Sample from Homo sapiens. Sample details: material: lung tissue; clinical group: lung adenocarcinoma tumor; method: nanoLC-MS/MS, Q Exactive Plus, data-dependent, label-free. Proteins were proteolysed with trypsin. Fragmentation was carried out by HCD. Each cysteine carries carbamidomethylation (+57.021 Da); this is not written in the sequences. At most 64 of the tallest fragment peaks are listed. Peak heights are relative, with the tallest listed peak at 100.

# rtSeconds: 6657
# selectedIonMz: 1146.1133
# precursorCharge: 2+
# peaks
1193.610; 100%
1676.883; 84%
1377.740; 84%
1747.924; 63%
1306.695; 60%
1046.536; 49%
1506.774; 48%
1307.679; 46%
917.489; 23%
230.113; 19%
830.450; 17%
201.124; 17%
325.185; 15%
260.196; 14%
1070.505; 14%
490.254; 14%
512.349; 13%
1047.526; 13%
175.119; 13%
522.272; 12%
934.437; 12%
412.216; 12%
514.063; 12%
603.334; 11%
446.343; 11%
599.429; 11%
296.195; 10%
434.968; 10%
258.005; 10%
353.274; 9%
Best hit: ISLTQAGLEALFESNLLDDLK picked at isotope +1 (90%)
Modified residues: none
Monoisotopic mass: 2289.2104 Da
Neutral mass: 2290.212 Da (M+1 peak)
Order not fixed by the main ion series: I1-S2, L3-Q5, G7-L8, N15-L16, L20-K21
Marked peaks: 260.196 is y2 | 490.254 is y4 | 603.334 is y5 | 830.450 is y7 | 917.489 is y8 | 1046.536 is y9 | 1193.610 is y10 | 1306.695 is y11 | 1377.740 is y12 | 1506.774 is y13 | 1676.883 is y15 | 1747.924 is y16 | 201.124 is b2 | 296.195 is b3-H2O | 230.113 is internal TQ